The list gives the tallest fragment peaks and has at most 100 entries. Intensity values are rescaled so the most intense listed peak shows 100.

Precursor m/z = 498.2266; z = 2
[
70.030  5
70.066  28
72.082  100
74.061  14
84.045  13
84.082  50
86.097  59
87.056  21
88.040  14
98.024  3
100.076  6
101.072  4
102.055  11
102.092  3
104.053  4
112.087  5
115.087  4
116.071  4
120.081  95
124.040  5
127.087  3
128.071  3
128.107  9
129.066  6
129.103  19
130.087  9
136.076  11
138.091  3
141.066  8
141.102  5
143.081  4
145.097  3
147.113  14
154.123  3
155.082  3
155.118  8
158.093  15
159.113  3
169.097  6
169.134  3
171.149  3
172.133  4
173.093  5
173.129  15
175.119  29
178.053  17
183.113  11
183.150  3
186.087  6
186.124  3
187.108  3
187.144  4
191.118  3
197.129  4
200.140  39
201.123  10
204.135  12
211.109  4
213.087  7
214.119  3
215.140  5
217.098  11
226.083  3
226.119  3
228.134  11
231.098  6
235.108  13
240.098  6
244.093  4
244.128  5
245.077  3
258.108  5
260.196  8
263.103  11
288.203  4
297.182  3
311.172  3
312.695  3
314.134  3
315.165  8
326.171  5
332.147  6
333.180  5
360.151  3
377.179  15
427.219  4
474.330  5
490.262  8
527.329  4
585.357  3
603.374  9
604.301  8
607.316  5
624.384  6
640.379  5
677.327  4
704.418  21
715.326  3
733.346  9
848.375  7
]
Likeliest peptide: FDENISDR (prob. 0.99)
Mass error: +3.1 ppm
Share of listed intensity explained: 33%
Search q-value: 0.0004
Order taken from the database: S6-D7
Peak identities:
m/z 175.119: y1
m/z 377.179: y3
m/z 490.262: y4
m/z 604.301: y5
m/z 733.346: y6
m/z 848.375: y7
m/z 263.103: b2
m/z 158.093: y1-17
m/z 360.151: y3-17
m/z 235.108: a2
m/z 315.165: internal-NIS
m/z 84.045: imm E-18
m/z 86.097: imm L/I
m/z 87.056: imm N
m/z 88.040: imm D
m/z 102.055: imm E
m/z 112.087: imm R-17
m/z 120.081: imm F

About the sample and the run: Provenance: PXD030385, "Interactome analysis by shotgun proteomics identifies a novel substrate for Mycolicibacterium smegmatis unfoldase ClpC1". This sample is of Mycolicibacterium smegmatis MC2 155 origin. The digestion used trypsin. Instrument for these spectra: Q Exactive.